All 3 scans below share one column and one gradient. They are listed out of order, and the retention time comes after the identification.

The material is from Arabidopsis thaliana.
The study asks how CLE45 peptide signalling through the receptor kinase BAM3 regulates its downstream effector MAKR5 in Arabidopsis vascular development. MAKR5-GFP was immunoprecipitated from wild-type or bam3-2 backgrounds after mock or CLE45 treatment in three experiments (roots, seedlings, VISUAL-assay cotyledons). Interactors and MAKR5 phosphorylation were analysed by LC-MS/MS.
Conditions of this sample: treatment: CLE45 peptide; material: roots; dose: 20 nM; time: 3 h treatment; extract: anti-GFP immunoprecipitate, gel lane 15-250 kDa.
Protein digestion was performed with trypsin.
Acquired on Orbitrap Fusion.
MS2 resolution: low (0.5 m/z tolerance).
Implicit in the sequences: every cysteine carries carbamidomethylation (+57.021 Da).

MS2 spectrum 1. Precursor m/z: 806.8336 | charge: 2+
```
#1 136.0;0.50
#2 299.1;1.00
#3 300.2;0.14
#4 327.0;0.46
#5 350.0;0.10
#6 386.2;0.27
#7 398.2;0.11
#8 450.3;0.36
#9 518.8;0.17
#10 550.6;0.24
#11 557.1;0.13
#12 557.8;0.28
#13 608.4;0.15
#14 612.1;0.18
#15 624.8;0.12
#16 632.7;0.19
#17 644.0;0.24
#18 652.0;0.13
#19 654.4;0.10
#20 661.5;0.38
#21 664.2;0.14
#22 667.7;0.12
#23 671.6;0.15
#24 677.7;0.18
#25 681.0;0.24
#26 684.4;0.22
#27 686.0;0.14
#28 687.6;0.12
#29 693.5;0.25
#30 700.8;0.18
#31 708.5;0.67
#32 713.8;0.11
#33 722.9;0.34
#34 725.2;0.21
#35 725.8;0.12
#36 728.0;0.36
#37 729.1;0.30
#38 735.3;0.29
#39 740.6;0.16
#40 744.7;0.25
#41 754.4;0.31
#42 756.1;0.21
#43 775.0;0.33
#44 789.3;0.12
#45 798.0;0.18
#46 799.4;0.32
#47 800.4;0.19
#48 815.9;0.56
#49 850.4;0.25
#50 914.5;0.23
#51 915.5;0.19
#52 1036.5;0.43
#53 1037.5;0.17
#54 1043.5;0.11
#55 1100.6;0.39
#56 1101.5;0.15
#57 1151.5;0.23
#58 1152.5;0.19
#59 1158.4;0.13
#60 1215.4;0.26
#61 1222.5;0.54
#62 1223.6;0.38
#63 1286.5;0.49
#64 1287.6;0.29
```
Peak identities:
299.1 → a2
1286.5 → y11
327.0 → b2
1100.6 → y9
450.3 → y3
799.4 → y6
1287.6 → y11 iso1
1215.4 → y10
644.0 → y11++
914.5 → y7
800.4 → y6 iso1
798.0 → precursor-H2O++
608.4 → y10++
1101.5 → y9 iso1
398.2 → b3
1043.5 → y8
Best match: YYADGEDAYDM[Oxidation]RK - near certain
Recorded at 28.4 min

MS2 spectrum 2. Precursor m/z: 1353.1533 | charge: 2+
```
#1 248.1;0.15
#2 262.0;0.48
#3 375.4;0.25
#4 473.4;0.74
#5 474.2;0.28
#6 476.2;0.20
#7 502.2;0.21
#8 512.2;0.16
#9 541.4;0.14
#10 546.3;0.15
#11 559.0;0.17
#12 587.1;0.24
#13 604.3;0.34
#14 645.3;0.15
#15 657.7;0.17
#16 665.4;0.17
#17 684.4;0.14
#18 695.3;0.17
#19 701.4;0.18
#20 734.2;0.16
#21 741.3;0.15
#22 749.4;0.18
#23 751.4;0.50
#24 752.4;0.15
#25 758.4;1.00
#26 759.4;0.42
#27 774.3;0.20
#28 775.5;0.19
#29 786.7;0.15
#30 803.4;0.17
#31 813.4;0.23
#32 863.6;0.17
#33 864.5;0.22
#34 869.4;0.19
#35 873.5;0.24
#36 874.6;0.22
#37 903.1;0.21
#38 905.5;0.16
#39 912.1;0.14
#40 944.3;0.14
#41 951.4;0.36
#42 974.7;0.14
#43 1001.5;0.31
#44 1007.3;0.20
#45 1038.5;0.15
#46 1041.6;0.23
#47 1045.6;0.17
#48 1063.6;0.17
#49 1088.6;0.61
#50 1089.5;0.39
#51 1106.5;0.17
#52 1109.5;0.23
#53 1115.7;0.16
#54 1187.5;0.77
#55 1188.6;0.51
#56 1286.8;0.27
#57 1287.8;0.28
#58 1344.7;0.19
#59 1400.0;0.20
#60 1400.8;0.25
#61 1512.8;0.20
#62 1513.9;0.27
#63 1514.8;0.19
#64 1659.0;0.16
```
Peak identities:
758.4 → y7
1187.5 → y12
473.4 → y4
1088.6 → y11
1188.6 → y12 iso1
262.0 → b2
759.4 → y7 iso1
1089.5 → y11 iso1
604.3 → y5 or b6
1001.5 → y10
474.2 → y4 iso1
1286.8 → y13
375.4 → b3
873.5 → y8
1400.0 → y14
1512.8 → y15
476.2 → b4
701.4 → y6
803.4 → b8
1115.7 → y23++
248.1 → y2
741.3 → y7-NH3
684.4 → y6-NH3
944.3 → y9
Best match: NM[Oxidation]ITGAAQM[Oxidation]DGAILVVSGADGPMPQTK - near certain
Recorded at 46.5 min

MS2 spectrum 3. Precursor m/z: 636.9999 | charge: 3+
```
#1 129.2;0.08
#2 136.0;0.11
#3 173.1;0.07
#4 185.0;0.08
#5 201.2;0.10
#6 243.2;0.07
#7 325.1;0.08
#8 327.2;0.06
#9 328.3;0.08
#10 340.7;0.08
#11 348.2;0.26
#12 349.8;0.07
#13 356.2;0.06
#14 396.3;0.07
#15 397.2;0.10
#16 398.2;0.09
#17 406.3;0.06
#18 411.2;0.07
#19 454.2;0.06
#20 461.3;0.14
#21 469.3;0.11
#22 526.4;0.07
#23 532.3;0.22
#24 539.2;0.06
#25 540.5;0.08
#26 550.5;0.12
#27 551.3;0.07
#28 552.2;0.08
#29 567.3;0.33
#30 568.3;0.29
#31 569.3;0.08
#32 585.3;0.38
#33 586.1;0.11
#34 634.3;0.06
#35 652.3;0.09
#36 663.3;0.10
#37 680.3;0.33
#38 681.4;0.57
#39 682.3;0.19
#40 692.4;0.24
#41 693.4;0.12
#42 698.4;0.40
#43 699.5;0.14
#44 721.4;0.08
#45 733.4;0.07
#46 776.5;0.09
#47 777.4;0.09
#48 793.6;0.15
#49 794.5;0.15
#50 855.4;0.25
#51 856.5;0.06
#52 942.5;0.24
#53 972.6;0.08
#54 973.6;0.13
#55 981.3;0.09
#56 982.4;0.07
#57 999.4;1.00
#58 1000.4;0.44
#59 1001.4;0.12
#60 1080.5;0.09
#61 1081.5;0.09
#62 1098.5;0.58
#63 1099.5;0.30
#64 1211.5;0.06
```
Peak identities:
999.4 → y9
1098.5 → y10
681.4 → b7-NH3
1000.4 → y9 iso1
698.4 → b7
585.3 → b6
567.3 → b6-H2O
680.3 → b7-H2O or b13-H2O++
1099.5 → y10 iso1
348.2 → y3
855.4 → y7
942.5 → y8
692.4 → y6
532.3 → y5
682.3 → b7-NH3 iso1
794.5 → b8-NH3
793.6 → b8-H2O
699.5 → b7 iso1
461.3 → y4
693.4 → y6 iso1
586.1 → b6 iso1
136.0 → Imm-Y
397.2 → b4-NH3
663.3 → y12++
1080.5 → y10-H2O
129.2 → y1-H2O
325.1 → b3-H2O
243.2 → y2-H2O
396.3 → b4-H2O
856.5 → y7 iso1
1211.5 → y11
454.2 → b5-NH3
Best match: QTIAGNILVGSYCALSNK - near certain
Recorded at 50.6 min